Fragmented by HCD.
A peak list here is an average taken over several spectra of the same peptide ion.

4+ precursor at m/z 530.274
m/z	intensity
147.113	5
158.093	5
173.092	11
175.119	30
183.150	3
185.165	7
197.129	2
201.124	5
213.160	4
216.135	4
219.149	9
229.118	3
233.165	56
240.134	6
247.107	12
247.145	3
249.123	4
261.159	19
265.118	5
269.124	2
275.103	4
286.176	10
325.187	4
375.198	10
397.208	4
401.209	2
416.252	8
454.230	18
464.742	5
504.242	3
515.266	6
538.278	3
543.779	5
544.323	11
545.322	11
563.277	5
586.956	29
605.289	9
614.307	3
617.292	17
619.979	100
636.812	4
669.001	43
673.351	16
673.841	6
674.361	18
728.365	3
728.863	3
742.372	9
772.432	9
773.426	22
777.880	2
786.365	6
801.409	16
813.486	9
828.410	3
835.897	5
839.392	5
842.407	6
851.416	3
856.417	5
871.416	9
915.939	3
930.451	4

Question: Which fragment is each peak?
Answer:
175.12	y1
375.20	y3
504.24	y4
605.29	y5
801.41	y7
401.21	y7^2
930.45	y8
543.78	y9^2
636.81	y11^2
563.28	y14^3
586.96	y15^3
619.98	y16^3
669.00	y17^3
261.16	b2
158.09	y1-17
786.37	y13-17^2
835.90	y14-17^2
871.42	y15-17^2
233.17	a2
197.13	int PV
201.12	int VT
219.15	int FV-28
247.15	int FV

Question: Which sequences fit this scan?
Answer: LFVAVC(+57.02)RGEREPVTEAER [0.99]